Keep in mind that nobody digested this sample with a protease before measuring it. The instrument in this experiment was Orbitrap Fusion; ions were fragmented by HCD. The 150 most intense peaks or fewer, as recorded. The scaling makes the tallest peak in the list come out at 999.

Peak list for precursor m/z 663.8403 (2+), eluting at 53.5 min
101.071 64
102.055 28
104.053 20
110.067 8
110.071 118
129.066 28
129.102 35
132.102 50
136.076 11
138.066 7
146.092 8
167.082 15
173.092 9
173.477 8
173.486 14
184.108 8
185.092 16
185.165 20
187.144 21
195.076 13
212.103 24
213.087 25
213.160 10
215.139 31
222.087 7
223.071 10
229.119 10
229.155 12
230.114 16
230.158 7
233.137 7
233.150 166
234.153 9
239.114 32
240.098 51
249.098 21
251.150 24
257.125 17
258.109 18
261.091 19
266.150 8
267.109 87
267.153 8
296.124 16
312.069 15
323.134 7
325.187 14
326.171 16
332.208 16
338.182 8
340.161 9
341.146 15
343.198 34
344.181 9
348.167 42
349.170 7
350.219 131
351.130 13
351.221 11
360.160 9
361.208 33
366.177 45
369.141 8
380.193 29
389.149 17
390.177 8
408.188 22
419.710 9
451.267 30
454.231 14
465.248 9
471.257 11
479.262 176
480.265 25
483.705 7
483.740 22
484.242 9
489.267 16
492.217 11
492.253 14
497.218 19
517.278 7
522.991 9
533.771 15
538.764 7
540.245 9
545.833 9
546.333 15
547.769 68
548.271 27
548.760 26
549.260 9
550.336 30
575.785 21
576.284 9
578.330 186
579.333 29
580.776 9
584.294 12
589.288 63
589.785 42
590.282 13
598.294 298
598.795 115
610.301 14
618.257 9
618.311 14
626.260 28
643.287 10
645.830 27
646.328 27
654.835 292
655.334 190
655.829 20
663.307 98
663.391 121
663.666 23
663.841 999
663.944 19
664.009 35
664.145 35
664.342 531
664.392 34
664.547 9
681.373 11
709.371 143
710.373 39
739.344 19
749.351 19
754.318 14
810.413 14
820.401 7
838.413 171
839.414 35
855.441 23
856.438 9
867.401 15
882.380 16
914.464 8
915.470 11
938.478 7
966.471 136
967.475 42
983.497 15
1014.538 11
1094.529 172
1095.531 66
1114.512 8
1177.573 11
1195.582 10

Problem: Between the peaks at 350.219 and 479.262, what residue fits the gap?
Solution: Observed 129.043, residue mass 129.043, matched to glutamate (E).

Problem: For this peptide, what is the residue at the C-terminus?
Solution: Leucine or isoleucine (L/I)

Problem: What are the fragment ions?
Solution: 101.071 = imm. Q | 102.055 = imm. E | 104.053 = imm. M | 110.071 = imm. H | 132.102 = y1 | 185.165 = a2 | 212.103 = int(QT-H2O) | 213.160 = b2 | 215.139 = y2-H2O | 229.119 = int(EV) | 230.114 = int(QT) | 233.150 = y2 | 234.153 = y2 isotope | 239.114 = int(HE-CO) | 240.098 = int(EQ-H2O) | 249.098 = int(HE-H2O) | 251.150 = int(LH) | 257.125 = int(QQ) | 258.109 = int(EQ) | 261.091 = int(ME) | 267.109 = int(HE) | 332.208 = b3-H2O | 343.198 = y3-H2O | 344.181 = y3-NH3 | 348.167 = int(HEV-H2O) | 349.170 = int(HEV-H2O) isotope | 350.219 = b3 | 351.221 = b3 isotope | 360.160 = int(EVM) | 361.208 = y3 | 366.177 = int(HEV) | 380.193 = int(LHE) | 389.149 = int(MEQ) | 419.710 = b7++ | 451.267 = a4 | 471.257 = y4-H2O | 479.262 = b4 | 480.265 = b4 isotope | 483.740 = b8++ | 484.242 = b8++ isotope | 489.267 = y4 | 497.218 = int(HEVM) | 538.764 = b9-H2O++ | 547.769 = b9++ | 548.271 = b9++ isotope | 548.760 = y9-H2O++ | 549.260 = y9-H2O++ isotope | 550.336 = a5 | 578.330 = b5 | 579.333 = b5 isotope | 589.288 = b10-H2O++ | 589.785 = b10-H2O++ isotope | 590.282 = b10-H2O++ 2nd isotope | 598.294 = b10++ | 598.795 = b10++ isotope | 618.311 = y5 | 654.835 = p-H2O++ | 655.334 = p-H2O++ isotope | 663.841 = p++ | 681.373 = a6 | 709.371 = b6 | 710.373 = b6 isotope | 749.351 = y6 | 810.413 = a7 | 820.401 = b7-H2O | 838.413 = b7 | 839.414 = b7 isotope | 938.478 = a8 | 966.471 = b8 | 967.475 = b8 isotope | 1094.529 = b9 | 1095.531 = b9 isotope | 1114.512 = y9 | 1177.573 = b10-H2O | 1195.582 = b10

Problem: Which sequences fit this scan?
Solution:
- VLHEVMEQQTL: 99%